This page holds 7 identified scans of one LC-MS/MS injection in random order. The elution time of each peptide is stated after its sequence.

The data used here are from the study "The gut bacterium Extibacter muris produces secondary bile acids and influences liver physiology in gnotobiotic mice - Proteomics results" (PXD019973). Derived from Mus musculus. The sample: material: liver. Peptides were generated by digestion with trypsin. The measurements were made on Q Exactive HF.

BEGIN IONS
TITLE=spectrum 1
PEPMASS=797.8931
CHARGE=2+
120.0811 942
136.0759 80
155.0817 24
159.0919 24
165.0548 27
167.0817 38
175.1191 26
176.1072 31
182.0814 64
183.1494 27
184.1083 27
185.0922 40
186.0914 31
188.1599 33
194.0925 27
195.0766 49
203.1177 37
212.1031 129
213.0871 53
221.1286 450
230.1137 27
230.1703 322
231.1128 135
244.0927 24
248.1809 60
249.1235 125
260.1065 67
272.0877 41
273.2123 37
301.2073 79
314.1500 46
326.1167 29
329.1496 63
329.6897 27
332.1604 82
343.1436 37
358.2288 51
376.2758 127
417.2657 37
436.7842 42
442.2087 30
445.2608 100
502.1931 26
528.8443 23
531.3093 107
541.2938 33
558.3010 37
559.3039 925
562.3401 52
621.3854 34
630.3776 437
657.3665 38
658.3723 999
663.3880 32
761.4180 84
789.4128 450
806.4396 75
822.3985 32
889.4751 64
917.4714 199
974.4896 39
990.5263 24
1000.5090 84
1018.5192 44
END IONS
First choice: (+229.16)-AGSNVMQTFTFY
Match confidence: 99%
Annotation:
658.3723,b5
120.0811,immonium F
559.3039,b4
221.1286,int TF-CO
789.4128,b6
630.3776,a5
230.1703,tag ion
917.4714,b7
231.1128,int TF-H2O
212.1031,int QT-H2O
249.1235,int TF
531.3093,a4
445.2608,b3
761.4180,a6
1000.5090,b8-H2O
136.0759,immonium Y
301.2073,b1
260.1065,int MQ
182.0814,y1
889.4751,a7
329.1496,y2
358.2288,b2
1018.5192,b8
417.2657,a3
273.2123,a1
541.2938,b4-H2O
230.1137,int QT
990.5263,a8
Eluted at 102.0 min

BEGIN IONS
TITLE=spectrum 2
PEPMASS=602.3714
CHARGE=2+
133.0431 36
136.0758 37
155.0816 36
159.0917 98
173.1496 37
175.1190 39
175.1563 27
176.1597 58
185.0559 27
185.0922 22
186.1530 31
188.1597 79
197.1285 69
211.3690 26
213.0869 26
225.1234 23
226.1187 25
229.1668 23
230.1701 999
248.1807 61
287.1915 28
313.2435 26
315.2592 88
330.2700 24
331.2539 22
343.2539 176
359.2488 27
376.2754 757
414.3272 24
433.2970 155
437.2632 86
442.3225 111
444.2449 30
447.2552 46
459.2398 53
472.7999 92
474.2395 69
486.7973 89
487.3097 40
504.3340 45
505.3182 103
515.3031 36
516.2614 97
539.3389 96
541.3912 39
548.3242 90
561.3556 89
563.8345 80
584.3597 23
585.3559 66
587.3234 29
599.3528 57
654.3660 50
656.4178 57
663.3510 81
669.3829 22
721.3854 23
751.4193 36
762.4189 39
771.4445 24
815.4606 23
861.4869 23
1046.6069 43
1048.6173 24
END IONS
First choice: (+229.16)-LVVN(+0.98)DGK(+229.16)
Match confidence: 99%
Annotation:
230.1701,tag ion
376.2754,y1
343.2539,b1
433.2970,y2
442.3225,b2
548.3242,y3
315.2592,a1
663.3510,y4
656.4178,b4
762.4189,y5
541.3912,b3
359.2488,y1-NH3
771.4445,b5
414.3272,a2
861.4869,y6
Eluted at 56.4 min

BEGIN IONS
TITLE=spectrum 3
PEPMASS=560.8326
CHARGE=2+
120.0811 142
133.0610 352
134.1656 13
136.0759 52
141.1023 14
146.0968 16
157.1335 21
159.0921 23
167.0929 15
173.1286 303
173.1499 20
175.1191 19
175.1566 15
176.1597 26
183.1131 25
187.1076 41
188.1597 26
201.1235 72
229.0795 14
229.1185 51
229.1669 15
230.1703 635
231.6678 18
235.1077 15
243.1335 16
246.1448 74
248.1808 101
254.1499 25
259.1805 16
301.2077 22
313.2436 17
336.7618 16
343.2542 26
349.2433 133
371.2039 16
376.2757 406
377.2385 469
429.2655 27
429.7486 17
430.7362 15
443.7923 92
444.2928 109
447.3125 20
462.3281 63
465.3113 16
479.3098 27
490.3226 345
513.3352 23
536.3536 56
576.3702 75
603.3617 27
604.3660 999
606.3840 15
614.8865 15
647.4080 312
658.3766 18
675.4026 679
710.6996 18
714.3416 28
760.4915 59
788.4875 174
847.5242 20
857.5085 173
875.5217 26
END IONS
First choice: (+229.16)-FLNALSLN
Match confidence: 99%
Annotation:
604.3660,b3
675.4026,b4
230.1703,tag ion
377.2385,b1
133.0610,y1
490.3226,b2
647.4080,a4
173.1286,int LS-CO
788.4875,b5
857.5085,b6-H2O
120.0811,immonium F
349.2433,a1
576.3702,a3
246.1448,y2
201.1235,int LS
462.3281,a2
760.4915,a5
229.1185,y2-NH3
875.5217,b6
183.1131,int LS-H2O
847.5242,a6
658.3766,b4-NH3
Eluted at 102.2 min

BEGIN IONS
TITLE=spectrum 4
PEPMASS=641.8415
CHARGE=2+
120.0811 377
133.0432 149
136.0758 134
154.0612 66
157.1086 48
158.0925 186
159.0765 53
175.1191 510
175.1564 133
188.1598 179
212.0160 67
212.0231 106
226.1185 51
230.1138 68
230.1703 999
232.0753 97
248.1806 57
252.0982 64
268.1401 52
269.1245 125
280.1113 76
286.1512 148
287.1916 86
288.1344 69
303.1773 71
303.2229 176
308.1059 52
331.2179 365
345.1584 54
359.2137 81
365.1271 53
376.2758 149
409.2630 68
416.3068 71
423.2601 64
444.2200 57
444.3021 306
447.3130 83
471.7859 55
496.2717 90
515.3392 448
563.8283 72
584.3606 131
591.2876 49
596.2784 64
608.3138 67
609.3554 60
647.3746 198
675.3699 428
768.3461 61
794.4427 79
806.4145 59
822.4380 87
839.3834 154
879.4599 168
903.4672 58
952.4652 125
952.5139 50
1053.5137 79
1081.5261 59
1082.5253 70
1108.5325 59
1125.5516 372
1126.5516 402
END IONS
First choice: (+229.16)-TLAC(+57.02)FGTQR
Match confidence: 99%
Annotation:
230.1703,tag ion
175.1191,y1
515.3392,b3
675.3699,b4
120.0811,immonium F
331.2179,b1
444.3021,b2
647.3746,a4
158.0925,y1-NH3
303.2229,a1
879.4599,b6
839.3834,y7
133.0432,immonium C(cam)
286.1512,y2-NH3
952.4652,y8
232.0753,int AC(+57.02)
822.4380,b5
794.4427,a5
280.1113,int C(+57.02)F-CO
303.1773,y2
416.3068,a2
230.1138,int TQ
608.3138,y5
768.3461,y6
444.2200,y4-NH3
345.1584,int LAC(+57.02)
159.0765,int GT
365.1271,int C(+57.02)FG
308.1059,int C(+57.02)F
591.2876,y5-NH3
157.1086,y1-H2O
Eluted at 52.9 min

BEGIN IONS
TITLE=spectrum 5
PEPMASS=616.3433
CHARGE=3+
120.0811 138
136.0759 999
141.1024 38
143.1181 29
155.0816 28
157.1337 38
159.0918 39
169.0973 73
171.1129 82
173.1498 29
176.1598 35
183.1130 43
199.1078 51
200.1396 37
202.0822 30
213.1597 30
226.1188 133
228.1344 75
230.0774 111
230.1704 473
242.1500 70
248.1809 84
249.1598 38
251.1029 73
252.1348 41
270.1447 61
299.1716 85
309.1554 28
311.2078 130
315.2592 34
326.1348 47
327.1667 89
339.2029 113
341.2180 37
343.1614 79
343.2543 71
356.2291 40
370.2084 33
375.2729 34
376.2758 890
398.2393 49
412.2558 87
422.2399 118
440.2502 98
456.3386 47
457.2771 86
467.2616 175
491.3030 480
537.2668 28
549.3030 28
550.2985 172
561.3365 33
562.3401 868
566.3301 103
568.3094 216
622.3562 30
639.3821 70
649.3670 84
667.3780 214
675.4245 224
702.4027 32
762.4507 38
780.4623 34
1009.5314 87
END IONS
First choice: TPAGLQVLNDYLADK(+229.16)
Match confidence: 99%
Annotation:
136.0759,immonium Y
376.2758,y1
562.3401,y3
491.3030,y2
230.1704,tag ion
675.4245,y4
568.3094,b6
667.3780,b7
467.2616,int PAGLQ
550.2985,b6-H2O
226.1188,int PAG
422.2399,b5-H2O
339.2029,int PAGL
230.0774,int ND
566.3301,int PAGLQV
440.2502,b5
327.1667,b4
412.2558,a5
1009.5314,b10
299.1716,a4
649.3670,b7-H2O
171.1129,a2
343.1614,int LND
228.1344,int QV
169.0973,int PA
242.1500,a3
639.3821,a7
270.1447,b3
199.1078,b2
398.2393,int GLQV
252.1348,b3-H2O
762.4507,b8-H2O
141.1024,int PA-CO
341.2180,int LQV
200.1396,int QV-CO
780.4623,b8
370.2084,int AGLQ
213.1597,int VL
202.0822,int ND-CO
309.1554,b4-H2O
Eluted at 93.1 min

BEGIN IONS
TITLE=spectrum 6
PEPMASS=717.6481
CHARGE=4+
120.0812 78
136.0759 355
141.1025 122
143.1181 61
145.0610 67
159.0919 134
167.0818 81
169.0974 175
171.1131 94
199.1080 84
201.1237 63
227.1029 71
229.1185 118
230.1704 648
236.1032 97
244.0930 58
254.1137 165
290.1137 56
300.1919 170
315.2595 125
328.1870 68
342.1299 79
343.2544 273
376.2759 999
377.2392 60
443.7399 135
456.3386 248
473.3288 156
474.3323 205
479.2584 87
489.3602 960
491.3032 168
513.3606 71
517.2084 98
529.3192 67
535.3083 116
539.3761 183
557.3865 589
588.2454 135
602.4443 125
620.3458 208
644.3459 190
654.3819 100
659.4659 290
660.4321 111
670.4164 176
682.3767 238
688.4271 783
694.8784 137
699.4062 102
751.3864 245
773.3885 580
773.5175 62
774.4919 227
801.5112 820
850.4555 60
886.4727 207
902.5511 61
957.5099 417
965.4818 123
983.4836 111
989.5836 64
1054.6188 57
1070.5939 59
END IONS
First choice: (+229.16)-IITMLPSSMNAVEVYSGAN(+0.98)GILK(+229.16)
Match confidence: 98%
Annotation:
376.2759,y1
489.3602,y2
801.5112,b5
688.4271,b4
230.1704,tag ion
557.3865,b3
136.0759,immonium Y
659.4659,y4
343.2544,b1
456.3386,b2
774.4919,y5
539.3761,b3-H2O
670.4164,b4-H2O
588.2454,int PSSMNA
315.2595,a1
602.4443,y3
229.1185,int VE
660.4321,a4
517.2084,int PSSMN
171.1131,int AV
328.1870,int VEV
145.0610,int SG
989.5836,y8
201.1237,int VE-CO
773.5175,a5
143.1181,int AV-CO
902.5511,y7
244.0930,int GAN(+0.98)
1054.6188,b8-H2O
Eluted at 110.2 min

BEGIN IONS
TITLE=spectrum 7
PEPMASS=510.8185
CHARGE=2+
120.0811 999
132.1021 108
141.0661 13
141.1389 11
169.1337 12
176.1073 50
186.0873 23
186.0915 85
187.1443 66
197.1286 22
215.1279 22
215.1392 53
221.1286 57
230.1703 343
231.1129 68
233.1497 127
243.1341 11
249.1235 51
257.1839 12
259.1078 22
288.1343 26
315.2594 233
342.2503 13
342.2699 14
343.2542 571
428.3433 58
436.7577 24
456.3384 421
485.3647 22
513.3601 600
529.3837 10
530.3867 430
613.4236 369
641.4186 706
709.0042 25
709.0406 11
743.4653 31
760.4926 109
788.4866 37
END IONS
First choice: (+229.16)-LLGQFTL
Match confidence: 99%
Annotation:
120.0811,immonium F
641.4186,b4
513.3601,b3
343.2542,b1
456.3384,b2
613.4236,a4
230.1703,tag ion
315.2594,a1
233.1497,y2
760.4926,a5
132.1021,y1
231.1129,int FT-H2O
428.3433,a2
221.1286,int FT-CO
215.1392,y2-H2O
249.1235,int FT
788.4866,b5
186.0873,int GQ
485.3647,a3
Eluted at 107.7 min